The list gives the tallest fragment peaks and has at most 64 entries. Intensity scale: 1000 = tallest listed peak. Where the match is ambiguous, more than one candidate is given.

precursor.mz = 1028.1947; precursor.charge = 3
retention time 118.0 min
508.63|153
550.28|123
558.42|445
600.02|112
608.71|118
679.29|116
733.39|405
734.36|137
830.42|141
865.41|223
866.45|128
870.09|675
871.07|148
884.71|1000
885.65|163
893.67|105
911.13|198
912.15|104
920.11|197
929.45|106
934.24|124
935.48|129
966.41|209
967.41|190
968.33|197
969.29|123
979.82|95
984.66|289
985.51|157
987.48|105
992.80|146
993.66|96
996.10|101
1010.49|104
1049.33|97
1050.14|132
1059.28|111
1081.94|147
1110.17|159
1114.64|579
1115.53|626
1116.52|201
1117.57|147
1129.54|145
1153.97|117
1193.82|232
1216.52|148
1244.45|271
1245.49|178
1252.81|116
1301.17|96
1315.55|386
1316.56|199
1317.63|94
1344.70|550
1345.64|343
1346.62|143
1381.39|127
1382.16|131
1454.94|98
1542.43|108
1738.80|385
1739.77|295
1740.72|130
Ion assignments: 884.71 is b13++ | 870.09 is y14++ | 1115.53 is b7 | 1344.70 is b9 | 558.42 is b7++ | 733.39 is b4 | 1315.55 is y10 | 1738.80 is y14 | 1345.64 is b9 M+1 | 1739.77 is y14 M+1 | 984.66 is y16++ | 1244.45 is y9 | 1193.82 is b18-H2O++ | 865.41 is y6 | 966.41 is y7 | 1116.52 is b7 M+1 | 1316.56 is y10 M+1 | 911.13 is b14-H2O++ | 920.11 is b14++ | 1245.49 is y9 M+1 | 1216.52 is b8 | 1129.54 is y8 | 830.42 is b5 | 734.36 is b4 M+1 | 1050.14 is b16-H2O++ | 866.45 is y6 M+1 | 1381.39 is b21++ | 934.24 is y15++ | 550.28 is y4 | 679.29 is y5 | 1059.28 is b16++ | 1454.94 is b22++
Peptide call: [+304.2071]-LVTDPWVTQPVNLADYTWEEVFR
How sure: 0.90
Other possibilities: none
Modifications: a TMTpro tag on the N-terminus; Matched intensity: 66%; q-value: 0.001; Organism: Homo sapiens

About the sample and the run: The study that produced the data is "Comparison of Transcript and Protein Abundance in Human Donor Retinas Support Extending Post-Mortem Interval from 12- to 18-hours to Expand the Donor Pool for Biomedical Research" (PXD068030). Sample organism: Homo sapiens. Peptides were produced with trypsin as the protease. MS/MS on Orbitrap Eclipse, fragmentation by CID. MS2 resolution: low (0.5 m/z tolerance).